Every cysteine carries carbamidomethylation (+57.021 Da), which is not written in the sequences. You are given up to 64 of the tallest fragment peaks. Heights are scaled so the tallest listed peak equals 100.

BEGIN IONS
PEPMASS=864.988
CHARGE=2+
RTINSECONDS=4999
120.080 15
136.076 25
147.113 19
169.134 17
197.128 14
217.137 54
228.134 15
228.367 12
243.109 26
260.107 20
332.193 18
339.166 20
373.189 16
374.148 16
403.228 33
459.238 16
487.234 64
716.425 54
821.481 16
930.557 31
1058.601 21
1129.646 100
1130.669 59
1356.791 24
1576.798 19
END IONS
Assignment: IMQNIAQTISLIAGQK (prob. 0.99)
Matched intensity: 73%; Taxon: Helicobacter pylori; Measured neutral mass: 1727.961 Da
Fragment assignments: y1 = 147.113, y3 = 332.193, y4 = 403.228, y7 = 716.425, y9 = 930.557, y10 = 1058.601, y11 = 1129.646, y13 = 1356.791, b3 = 373.189, b4 = 487.234, a2 = 217.137, a4 = 459.238, internal NI = 228.134, internal QN = 243.109, internal MQ = 260.107, internal MQN = 374.148

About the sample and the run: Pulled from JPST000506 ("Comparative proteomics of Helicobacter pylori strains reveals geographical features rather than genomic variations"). Conditions of this sample: organism: Helicobacter pylori. Proteolysis: trypsin.